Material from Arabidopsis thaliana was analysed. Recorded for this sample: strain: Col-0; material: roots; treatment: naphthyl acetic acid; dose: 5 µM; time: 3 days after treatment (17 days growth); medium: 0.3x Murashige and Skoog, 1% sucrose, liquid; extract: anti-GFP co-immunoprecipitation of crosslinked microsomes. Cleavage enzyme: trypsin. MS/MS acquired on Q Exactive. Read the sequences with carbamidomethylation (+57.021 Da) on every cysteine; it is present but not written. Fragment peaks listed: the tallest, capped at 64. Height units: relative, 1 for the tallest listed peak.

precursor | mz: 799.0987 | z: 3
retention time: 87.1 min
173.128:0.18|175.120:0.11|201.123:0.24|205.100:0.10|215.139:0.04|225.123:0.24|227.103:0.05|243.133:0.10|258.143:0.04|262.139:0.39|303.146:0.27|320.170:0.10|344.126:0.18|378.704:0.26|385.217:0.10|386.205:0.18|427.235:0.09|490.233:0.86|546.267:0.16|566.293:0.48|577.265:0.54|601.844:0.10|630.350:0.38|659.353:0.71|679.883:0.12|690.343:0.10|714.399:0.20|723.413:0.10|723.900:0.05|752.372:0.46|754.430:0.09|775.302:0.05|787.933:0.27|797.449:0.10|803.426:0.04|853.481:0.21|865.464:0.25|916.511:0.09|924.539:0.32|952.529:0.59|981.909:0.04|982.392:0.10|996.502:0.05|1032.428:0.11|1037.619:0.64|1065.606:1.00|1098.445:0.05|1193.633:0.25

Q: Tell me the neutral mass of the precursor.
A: The expression (m/z − 1.00728) × 3 evaluates to 2394.274 Da.

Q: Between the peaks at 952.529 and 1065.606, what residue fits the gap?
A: Peak-to-peak difference 113.077; matches leucine or isoleucine (L/I), residue mass 113.084.

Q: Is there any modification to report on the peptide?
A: None to report.

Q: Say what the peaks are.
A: 173.13 (int IS-CO), 201.12 (int IS), 215.14 (int EL-CO), 225.12 (int EL-H2O), 227.10 (int PE), 243.13 (int EL), 262.14 (y2), 303.15 (b2-NH3), 320.17 (b2), 344.13 (int PMD), 378.70 (b6²⁺), 427.24 (b7²⁺), 490.23 (y4), 546.27 (b4), 577.27 (y5), 601.84 (b10²⁺), 630.35 (b11²⁺), 659.35 (b5), 679.88 (b12²⁺), 690.34 (y6), 714.40 (b13-H2O²⁺), 723.41 (b13²⁺), 787.93 (b14-H2O²⁺), 803.43 (y7), 853.48 (b15²⁺), 916.51 (y17-H2O²⁺), 952.53 (b8), 1037.62 (a9), 1065.61 (b9), 1193.63 (y11)

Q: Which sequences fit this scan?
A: YRPELPPVLHGVSFLISPMDK
Assignment confidence: 99%

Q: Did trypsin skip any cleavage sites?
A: No site was missed.

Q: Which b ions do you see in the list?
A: b2, b4, b5, b6, b7, b8, b9, b10, b11, b12, b13 and b15.

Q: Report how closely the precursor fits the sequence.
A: Taking 799.0996 as the calculated m/z, the error equals -1.1 ppm.